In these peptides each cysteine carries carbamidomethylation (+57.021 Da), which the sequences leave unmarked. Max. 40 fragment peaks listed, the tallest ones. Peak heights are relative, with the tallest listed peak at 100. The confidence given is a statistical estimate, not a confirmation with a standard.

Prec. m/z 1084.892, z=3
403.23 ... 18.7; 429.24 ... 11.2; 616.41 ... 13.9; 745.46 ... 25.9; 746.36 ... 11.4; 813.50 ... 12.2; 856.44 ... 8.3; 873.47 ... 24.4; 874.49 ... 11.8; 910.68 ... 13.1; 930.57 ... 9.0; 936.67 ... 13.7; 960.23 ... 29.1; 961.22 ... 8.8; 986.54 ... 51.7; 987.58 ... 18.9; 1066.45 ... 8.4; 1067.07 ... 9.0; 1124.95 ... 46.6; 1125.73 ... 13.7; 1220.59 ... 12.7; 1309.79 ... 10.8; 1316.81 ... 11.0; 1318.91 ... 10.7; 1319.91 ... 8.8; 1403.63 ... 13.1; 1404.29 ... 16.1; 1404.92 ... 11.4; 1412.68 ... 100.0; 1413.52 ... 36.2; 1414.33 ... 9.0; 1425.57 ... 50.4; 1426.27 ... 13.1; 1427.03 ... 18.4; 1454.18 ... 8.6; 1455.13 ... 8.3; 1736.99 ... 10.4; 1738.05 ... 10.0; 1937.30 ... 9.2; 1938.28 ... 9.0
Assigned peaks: [(1412.68, "y28^2"), (986.54, "y9"), (1425.57, "b28^2"), (1124.95, "b23-18^2"), (960.23, "b20-18^2"), (745.46, "y7"), (873.47, "y8"), (987.58, "y9 13C"), (403.23, "y4"), (616.41, "y6"), (910.68, "b19-18^2"), (1220.59, "b12-18 or y24^2"), (813.50, "b8"), (874.49, "y8 13C"), (746.36, "y7 13C"), (429.24, "b4"), (1309.79, "b13 or b26-18^2"), (1318.91, "b26^2"), (1736.99, "b18"), (1738.05, "b18 13C"), (1454.18, "b29^2"), (856.44, "y8-17")]
First choice: EEAVPEASPVTQAGASVITVETVIQENVGAQK picked at isotope +1
Reliability: medium
Other possibilities: EEAVPEASPVTQAGASVITVETVIQ[+0.9840]ENVGAQK (very low)
Measured neutral mass: 3251.654 Da (M+1 peak)

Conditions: The sample analysed here came from Homo sapiens. 100 µg protein extract separated on 10% SDS-PAGE; each lane cut into 22 bands, in-gel trypsin digestion; label-free LC-MS/MS on LTQ or LTQ Orbitrap Velos. Conditions of this sample: material: carotid atherosclerotic plaque tissue; clinical group: carotid atherosclerosis; method: SDS-PAGE in-gel tryptic digest, label-free LC-MS/MS; fraction: gel band 3. The protease here was trypsin. The technique used to fragment the peptides was CID. Fragments were measured at unit resolution, so match them within 0.5 m/z.